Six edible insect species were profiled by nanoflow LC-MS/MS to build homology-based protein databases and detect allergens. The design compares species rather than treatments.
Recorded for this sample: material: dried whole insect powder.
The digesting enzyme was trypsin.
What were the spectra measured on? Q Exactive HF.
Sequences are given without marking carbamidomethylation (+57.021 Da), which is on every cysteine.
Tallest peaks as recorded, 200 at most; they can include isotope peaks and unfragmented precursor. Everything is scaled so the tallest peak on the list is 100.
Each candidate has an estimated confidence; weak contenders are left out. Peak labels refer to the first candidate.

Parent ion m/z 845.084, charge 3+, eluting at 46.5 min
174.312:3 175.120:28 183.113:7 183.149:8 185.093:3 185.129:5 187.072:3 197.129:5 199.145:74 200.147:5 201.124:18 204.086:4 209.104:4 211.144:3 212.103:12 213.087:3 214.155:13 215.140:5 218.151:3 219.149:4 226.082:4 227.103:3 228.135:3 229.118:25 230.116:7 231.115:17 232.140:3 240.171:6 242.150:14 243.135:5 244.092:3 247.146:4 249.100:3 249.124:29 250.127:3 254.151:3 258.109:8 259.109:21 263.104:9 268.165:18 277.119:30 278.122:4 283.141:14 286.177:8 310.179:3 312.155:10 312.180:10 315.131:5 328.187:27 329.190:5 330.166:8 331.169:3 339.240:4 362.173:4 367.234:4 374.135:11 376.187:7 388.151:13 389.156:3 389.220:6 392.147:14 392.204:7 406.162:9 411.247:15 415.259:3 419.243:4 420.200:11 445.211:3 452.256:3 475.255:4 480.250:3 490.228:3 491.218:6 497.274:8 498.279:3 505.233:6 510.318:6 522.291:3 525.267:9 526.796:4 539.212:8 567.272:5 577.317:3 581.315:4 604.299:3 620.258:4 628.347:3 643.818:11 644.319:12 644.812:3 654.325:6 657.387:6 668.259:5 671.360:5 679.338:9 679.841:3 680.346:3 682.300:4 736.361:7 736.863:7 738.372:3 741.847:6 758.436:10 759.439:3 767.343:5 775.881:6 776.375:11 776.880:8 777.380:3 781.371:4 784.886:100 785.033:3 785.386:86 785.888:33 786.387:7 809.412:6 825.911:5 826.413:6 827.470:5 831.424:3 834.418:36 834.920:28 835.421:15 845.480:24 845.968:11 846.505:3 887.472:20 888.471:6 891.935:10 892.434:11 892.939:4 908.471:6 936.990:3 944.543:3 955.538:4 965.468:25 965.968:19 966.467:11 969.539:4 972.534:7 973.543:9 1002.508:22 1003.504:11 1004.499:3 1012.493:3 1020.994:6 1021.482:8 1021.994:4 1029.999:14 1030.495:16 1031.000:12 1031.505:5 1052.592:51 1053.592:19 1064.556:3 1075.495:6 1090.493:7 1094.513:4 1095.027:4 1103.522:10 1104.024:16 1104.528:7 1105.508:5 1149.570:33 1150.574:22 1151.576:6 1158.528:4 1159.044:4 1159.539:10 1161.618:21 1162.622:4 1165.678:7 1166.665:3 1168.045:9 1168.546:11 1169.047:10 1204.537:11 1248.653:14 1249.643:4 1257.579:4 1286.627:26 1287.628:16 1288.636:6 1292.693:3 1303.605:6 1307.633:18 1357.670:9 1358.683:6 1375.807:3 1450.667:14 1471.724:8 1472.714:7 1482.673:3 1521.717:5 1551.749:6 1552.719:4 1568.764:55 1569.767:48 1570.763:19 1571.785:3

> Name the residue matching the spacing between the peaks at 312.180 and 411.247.
A residue mass of 99.068, that of valine (V), matches the observed gap of 99.067.

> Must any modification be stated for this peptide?
None.

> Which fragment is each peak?
y(1) +R 175.120
y(2) +H 312.180
y(3) +V 411.247
y(4) +V 510.318
y(5) +F 657.387
y(6) +T 758.436
y(7) +E 887.472
y(8) +D 1002.508
y(9) +F 1149.570
y(10) +H 1286.627
y(10)^2 643.818
y(11) +A 1357.670
y(11)^2 679.338
y(12) +N 1471.724
y(12)^2 736.361
y(13) +P 1568.764
y(13)^2 784.886
y(14)^2 +V 834.418
y(15)^2 +D 891.935
y(17)^2 +EF 1029.999
y(18)^2 +F 1103.522
y(19)^2 +E 1168.045
b(2) +VV 199.145
b(3) +E 328.187
b(4) +F 475.255
b(5) +E 604.299
b(8) +FDV 965.468
y(4)-NH3^2 247.146
y(13)-NH3 1551.749
y(13)-H2O^2 775.881
y(13)-NH3^2 776.375
y(14)-NH3^2 825.911
y(17)-H2O^2 1020.994
y(17)-NH3^2 1021.482
y(18)-H2O^2 1094.513
y(19)-H2O^2 1159.044
b(3)-H2O 310.179
b(10)-NH3 1159.539
VP internal 197.129
VE-CO internal 201.124
AH internal 209.104
PN internal 212.103
VE internal 229.118
TF-H2O internal 231.115
TF internal 249.124
EF-H2O internal 259.109
FD internal 263.104
EF internal 277.119
PNA internal 283.141
DVP internal 312.155
FDV internal 362.173
EFD-H2O internal 374.135
VEF internal 376.187
EFE-H2O internal 388.151
EFD internal 392.147
EFE internal 406.162
PNAH internal 420.200
EFDV internal 491.218
VEFE internal 505.233
FEFD internal 539.212
PNAHF internal 567.272
PNAHFD internal 682.300
b(2)+i 200.147
TF internal+i 250.127
EF internal+i 278.122
b(3)+i 329.190
EFE-H2O internal+i 389.156
y(10)^2+i 644.319
y(11)^2+i 679.841
y(11)^2+2i 680.346
y(12)^2+i 736.863
y(6)+i 759.439
y(13)-NH3^2+i 776.880
y(13)-NH3^2+2i 777.380
y(13)^2+i 785.386
y(13)^2+2i 785.888
y(13)^2+3i 786.387
y(14)-NH3^2+i 826.413
y(14)^2+i 834.920
y(14)^2+2i 835.421
y(7)+i 888.471
y(15)^2+i 892.434
y(15)^2+2i 892.939
b(8)+i 966.467
y(8)+i 1003.504
y(8)+2i 1004.499
y(17)^2+i 1030.495
y(17)^2+2i 1031.000
y(17)^2+3i 1031.505
y(18)^2+i 1104.024
y(18)^2+2i 1104.528
y(9)+i 1150.574
y(9)+2i 1151.576
y(19)^2+i 1168.546
y(19)^2+2i 1169.047
y(10)+i 1287.628
y(10)+2i 1288.636
y(11)+i 1358.683
y(13)+i 1569.767
y(13)+2i 1570.763

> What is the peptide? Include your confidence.
VVEFEFDVPNAHFDETFVVHR
Chance of being right: 0.99
Alternatives: none

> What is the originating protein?
Hexamerin-like protein 2 (E0WBM7, Locusta migratoria), residues 644 to 664.

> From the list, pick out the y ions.
y1, y2, y3, y4, y5, y6, y7, y8, y9, y10, y11, y12, y13, y14, y15, y17, y18 and y19.

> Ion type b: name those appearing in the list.
b2, b3, b4, b5 and b8.